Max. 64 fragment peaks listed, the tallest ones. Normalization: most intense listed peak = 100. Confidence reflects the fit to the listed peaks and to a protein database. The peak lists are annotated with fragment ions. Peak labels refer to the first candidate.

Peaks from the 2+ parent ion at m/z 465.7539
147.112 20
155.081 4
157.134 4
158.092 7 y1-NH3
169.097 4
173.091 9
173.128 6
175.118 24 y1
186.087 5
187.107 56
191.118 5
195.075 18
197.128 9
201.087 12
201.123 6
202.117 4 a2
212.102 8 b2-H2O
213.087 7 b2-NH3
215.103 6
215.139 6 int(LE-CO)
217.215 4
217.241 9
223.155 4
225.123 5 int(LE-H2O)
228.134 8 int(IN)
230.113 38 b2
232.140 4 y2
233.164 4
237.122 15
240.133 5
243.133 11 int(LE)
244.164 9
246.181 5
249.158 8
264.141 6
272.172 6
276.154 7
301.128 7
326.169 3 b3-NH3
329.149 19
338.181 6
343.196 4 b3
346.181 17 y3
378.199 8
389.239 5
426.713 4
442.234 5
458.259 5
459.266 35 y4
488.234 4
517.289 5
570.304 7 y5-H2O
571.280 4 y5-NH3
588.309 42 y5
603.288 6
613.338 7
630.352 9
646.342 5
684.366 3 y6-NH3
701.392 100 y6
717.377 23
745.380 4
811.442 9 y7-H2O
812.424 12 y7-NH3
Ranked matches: {"TQLEINGR": 0.99}
Elemental formula: C38H67N13O14
Precursor mass error: +0.2 ppm
Explained intensity: 49%

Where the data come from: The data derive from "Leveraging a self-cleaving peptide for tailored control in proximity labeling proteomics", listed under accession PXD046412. Sample origin: Homo sapiens. Conditions of this sample: material: cells; extract: streptavidin pull-down of biotinylated proteins. Peptides were generated by digestion with trypsin. The peptides were measured on Q Exactive HF. Fragment peaks have been charge-reduced to 1+ wherever their charge could be determined.